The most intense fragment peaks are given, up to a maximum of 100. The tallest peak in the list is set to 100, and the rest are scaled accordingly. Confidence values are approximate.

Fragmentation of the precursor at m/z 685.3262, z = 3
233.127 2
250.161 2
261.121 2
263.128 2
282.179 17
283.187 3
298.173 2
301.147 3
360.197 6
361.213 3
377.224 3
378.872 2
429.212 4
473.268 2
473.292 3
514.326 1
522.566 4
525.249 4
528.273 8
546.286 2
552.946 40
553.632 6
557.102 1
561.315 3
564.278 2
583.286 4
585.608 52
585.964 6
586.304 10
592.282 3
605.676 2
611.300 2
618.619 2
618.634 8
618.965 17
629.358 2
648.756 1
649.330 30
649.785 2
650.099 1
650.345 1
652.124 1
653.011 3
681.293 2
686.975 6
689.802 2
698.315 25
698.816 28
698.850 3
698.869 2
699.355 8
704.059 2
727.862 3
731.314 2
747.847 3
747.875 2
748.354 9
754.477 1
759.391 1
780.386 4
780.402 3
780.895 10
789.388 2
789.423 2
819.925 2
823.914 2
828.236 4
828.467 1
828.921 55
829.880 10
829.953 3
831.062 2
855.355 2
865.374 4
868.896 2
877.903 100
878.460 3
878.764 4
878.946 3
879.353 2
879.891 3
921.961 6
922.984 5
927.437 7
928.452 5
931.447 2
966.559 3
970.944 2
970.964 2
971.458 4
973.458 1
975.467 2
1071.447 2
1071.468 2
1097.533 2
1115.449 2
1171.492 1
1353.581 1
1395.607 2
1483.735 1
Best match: LSVPYVPQVTDEDRLS[Phospho]R
Confidence: highly likely
Formula: C86H141N24O32P
Precursor mass error: -15.3 ppm
Cleavages seen: 9 of 16
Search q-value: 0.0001
Source protein: Protein EFR3 homolog A (EFR3A, Q14156)
Position in protein: 679-695
Interpreted peaks:
internal PY-CO	233.127
internal PY	261.121
b3-H2O	282.179
y14^3	585.608
y4	611.300
y11-H3PO4^2	649.330
y10^2	649.785
y11-NH3^2	689.802
y11^2	698.315
y11^2+i	698.816
y12-H3PO4^2	698.869
y12^2	747.847
y13-H3PO4^2	780.402
y14-H3PO4^2	828.921
y6	855.355
y14-H2O^2	868.896
y14^2	877.903
y15-H3PO4^2	878.460
y16-H3PO4^2	921.961
y15^2	927.437
b16-H2O^2	931.447
y16^2	970.964
y16^2+i	971.458
y8-H3PO4	973.458
y8	1071.447
y11	1395.607

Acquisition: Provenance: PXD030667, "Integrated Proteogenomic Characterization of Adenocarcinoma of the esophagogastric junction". The material is from Homo sapiens. Cleavage enzyme: trypsin. The instrument was autoflex.